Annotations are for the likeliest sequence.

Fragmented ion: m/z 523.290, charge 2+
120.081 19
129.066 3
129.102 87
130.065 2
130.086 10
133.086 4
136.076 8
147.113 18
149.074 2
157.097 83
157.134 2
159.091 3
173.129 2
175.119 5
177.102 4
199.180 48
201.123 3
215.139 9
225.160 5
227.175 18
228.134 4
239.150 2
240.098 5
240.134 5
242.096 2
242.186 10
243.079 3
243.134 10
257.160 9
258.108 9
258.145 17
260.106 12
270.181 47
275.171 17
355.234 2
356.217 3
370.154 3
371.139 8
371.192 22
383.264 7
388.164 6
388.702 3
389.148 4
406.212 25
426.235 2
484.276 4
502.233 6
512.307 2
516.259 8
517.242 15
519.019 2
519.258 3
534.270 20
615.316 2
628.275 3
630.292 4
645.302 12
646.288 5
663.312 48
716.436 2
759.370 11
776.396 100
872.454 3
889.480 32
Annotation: 147.113 y1, 275.171 y2, 406.212 y3, 534.270 y4, 663.312 y5, 776.396 y6, 388.702 y6++, 889.480 y7, 157.097 b1, 270.181 b2, 383.264 b3, 512.307 b4, 130.086 y1-NH3, 257.160 y2-H2O, 258.145 y2-NH3, 516.259 y4-H2O, 517.242 y4-NH3, 645.302 y5-H2O, 646.288 y5-NH3, 759.370 y6-NH3, 872.454 y7-NH3, 129.102 a1, 242.186 a2, 199.180 internal IL-CO, 215.139 internal LE-CO, 227.175 internal IL, 240.098 internal EQ-H2O, 243.134 internal LE, 258.108 internal EQ, 260.106 internal QM, 356.217 internal ILE, 371.139 internal EQM-H2O, 371.192 internal LEQ, 388.164 internal QMQ, 389.148 internal EQM, 484.276 internal ILEQ, 502.233 internal LEQM
Interpretation: [Carbamyl]-LILEQMQK 0.90
Calculated monoisotopic mass: 1044.5638 Da | Matched intensity: 88% | Bond coverage: 7 of 7 | Organism: Homo sapiens | Precursor neutral mass: 1044.565 Da | Order taken from the database: none

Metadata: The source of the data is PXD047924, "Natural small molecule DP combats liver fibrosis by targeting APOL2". The origin of the sample is Homo sapiens. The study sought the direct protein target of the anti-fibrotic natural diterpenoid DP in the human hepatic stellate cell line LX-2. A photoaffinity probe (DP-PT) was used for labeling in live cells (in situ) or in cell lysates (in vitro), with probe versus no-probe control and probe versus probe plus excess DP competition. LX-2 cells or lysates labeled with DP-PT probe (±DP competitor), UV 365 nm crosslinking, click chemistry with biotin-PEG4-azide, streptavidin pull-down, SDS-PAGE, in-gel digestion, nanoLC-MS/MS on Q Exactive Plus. Sample conditions: strain: LX-2; material: hepatic stellate cell lysate (in vitro labeling); comparison: 10 µM DP-PT probe versus 10 µM DP-PT probe plus 50 µM DP. Enzyme: trypsin. Fragmentation was done with HCD.